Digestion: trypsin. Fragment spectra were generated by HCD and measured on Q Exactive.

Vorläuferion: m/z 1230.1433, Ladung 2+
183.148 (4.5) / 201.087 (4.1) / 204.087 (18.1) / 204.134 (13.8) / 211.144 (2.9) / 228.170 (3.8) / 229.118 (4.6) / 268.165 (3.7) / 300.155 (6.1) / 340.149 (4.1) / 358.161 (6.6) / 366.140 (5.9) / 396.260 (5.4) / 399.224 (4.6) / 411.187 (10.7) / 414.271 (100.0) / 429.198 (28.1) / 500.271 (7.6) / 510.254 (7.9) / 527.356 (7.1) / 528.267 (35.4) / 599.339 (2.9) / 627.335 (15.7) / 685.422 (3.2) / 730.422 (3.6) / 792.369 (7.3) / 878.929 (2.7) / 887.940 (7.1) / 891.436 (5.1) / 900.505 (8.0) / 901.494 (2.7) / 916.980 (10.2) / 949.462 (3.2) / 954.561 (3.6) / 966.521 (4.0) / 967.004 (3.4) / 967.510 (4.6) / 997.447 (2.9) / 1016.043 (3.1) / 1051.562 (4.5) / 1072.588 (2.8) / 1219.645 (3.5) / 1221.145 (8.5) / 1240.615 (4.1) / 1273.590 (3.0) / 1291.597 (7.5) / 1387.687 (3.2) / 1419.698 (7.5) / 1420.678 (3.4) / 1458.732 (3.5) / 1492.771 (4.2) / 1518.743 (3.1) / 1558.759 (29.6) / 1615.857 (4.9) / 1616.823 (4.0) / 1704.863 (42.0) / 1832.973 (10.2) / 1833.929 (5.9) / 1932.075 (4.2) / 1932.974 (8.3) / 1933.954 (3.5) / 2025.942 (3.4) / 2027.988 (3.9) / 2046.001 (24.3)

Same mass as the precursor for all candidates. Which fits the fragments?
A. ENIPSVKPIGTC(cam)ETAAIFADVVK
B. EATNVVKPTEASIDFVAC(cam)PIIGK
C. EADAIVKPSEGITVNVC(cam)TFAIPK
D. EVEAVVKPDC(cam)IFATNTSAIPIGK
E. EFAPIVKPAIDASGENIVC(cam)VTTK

Select D (EVEAVVKPDC(cam)IFATNTSAIPIGK). The matched b and y ions number 0 for A, 4 for B, 2 for C, 24 for D and 0 for E.

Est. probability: 99%
Fragment ions:
183.148	internal IP-CO
201.087	internal EA
204.134	y2
211.144	internal IP
228.170	internal VK
229.118	b2
268.165	internal PIG
300.155	internal VEA
340.149	b3-H2O
358.161	b3
396.260	y4-H2O
399.224	internal VEAV
411.187	b4-H2O
414.271	y4
429.198	b4
500.271	a5
510.254	b5-H2O
527.356	y5
528.267	b5
599.339	a6
627.335	b6
685.422	y7
878.929	b16-H2O++
887.940	b16++
900.505	y9
916.980	y17++
966.521	y18++
967.510	b9
1016.043	y19++
1051.562	y20++
1072.588	y11
1221.145	parent-H2O++
1240.615	b11
1387.687	b12
1458.732	b13
1492.771	y14
1704.863	y16
1832.973	y17
2027.988	b19-H2O
2046.001	b19